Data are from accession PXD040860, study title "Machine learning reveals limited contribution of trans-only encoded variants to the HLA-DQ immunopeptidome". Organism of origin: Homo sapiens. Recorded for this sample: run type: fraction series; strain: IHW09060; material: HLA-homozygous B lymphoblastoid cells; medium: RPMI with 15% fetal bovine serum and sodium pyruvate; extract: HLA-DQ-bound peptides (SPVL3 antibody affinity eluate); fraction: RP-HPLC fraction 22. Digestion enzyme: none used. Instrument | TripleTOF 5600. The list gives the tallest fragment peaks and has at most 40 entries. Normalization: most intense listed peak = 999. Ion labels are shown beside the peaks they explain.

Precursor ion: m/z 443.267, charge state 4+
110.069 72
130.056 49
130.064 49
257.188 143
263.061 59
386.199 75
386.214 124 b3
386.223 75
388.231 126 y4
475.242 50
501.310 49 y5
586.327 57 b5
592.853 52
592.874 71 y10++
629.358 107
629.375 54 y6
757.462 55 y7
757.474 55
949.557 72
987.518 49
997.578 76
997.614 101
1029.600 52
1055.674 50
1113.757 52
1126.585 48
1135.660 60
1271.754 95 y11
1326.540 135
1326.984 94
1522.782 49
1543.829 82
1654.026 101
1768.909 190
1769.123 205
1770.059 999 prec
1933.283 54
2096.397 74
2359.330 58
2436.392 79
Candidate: RTQLSWLKKQLAAAR, probability 99%
Modifications: none | Elemental formula: C79H136N26O20 | Monoisotopic mass: 1769.0424 Da | Bond coverage: 7 of 14 | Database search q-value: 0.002 | Protein: Tartrate-resistant acid phosphatase type 5 (ACP5, P13686) | Location: 182-196 | Taxon: Homo sapiens